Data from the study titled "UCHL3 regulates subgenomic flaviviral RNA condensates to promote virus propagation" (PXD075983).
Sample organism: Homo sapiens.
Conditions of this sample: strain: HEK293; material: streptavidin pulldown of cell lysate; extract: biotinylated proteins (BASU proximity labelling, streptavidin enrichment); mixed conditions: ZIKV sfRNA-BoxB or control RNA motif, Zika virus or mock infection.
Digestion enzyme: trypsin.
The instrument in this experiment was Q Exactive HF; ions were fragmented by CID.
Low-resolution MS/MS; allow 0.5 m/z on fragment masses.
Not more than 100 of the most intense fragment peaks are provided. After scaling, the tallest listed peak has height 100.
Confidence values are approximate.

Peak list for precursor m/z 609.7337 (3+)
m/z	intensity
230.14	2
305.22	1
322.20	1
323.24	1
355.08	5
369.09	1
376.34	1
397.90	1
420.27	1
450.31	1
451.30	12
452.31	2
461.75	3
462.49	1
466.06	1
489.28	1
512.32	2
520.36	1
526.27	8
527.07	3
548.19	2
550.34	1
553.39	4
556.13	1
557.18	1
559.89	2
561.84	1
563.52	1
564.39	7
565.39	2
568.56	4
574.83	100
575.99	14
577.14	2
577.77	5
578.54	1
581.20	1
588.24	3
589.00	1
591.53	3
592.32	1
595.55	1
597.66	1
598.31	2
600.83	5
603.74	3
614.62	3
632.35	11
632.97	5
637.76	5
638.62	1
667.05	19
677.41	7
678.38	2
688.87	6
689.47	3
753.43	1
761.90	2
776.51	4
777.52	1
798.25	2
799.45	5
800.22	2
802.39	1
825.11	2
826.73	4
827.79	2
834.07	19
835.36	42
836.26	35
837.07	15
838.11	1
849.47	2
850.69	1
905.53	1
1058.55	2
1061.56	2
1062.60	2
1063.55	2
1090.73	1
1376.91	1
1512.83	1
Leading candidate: [TMTpro]-K[TMTpro]GQEVLIK[TMTpro] (90%)
Chemical formula: C65[13C]21H150N14[15N]6O21 | Calculated mass: 1826.1811 Da | Explained intensity: 14% | Bond coverage: 5 of 7 | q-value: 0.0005 | Protein: Acyl-CoA dehydrogenase family member 11 (ACAD11, Q709F0) | Protein's organism: Homo sapiens | Neutral mass: 1826.179 Da | Order taken from the database: K1-Q3
Matched peaks:
y1: 451.30
y2: 564.39
y3: 677.41
b3²⁺: 461.75
b4²⁺: 526.27
b6²⁺: 632.35
b7²⁺: 688.87
parent-H2O³⁺: 603.74
y1+i: 452.31
y2+i: 565.39
y3+i: 678.38